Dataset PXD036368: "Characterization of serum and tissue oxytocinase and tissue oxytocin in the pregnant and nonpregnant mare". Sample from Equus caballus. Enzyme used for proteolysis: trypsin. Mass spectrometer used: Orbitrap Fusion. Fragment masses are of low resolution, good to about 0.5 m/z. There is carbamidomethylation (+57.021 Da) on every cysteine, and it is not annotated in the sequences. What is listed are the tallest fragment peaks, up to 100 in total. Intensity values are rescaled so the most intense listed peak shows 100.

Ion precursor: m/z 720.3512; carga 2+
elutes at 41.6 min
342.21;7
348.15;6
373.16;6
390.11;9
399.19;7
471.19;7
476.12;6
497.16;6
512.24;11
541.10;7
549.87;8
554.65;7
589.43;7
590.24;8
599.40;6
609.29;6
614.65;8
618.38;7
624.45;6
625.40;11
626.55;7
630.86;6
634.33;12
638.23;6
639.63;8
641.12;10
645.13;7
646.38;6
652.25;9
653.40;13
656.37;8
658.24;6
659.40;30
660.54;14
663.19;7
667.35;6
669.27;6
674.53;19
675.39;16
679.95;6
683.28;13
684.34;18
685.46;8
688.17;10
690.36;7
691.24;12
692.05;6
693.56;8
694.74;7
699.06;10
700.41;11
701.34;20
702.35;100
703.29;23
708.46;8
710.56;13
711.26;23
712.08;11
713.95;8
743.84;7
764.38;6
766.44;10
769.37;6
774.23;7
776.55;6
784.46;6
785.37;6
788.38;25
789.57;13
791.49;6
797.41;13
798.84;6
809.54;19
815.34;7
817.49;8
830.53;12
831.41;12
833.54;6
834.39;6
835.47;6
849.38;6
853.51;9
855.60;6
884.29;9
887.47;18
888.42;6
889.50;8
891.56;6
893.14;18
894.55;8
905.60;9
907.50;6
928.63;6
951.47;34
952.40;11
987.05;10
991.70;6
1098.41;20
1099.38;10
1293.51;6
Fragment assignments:
- y_4, 512.24
- y_5 +L, 625.40
- y_6 +Y, 788.38
- y_7 +Y, 951.47
- y_8 +F, 1098.41
- y_8^2+, 549.87
- b_3 +ELV, 342.21
- b_5 +FY, 652.25
- b_6 +Y, 815.34
- b_7 +L, 928.63
- y_3-NH3, 348.15
- b_4-H2O, 471.19
- b_5-H2O, 634.33
- b_6-H2O, 797.41
- p-H2O^2+, 711.26
- y_6 isotope, 789.57
- y_7 isotope, 952.40
- y_8 isotope, 1099.38
Putative IDs:
* ELVFYYLM[Oxidation]M[Oxidation]AK, probability 0.99
Calculated monoisotopic mass: 1438.6876 Da; Precursor error: +0.1 ppm; Bonds covered: 5 of 10; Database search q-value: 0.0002; Organism: Equus caballus; Observed mass: 1438.688 Da; Residues whose order the peaks leave open: E1-V3, M8-K11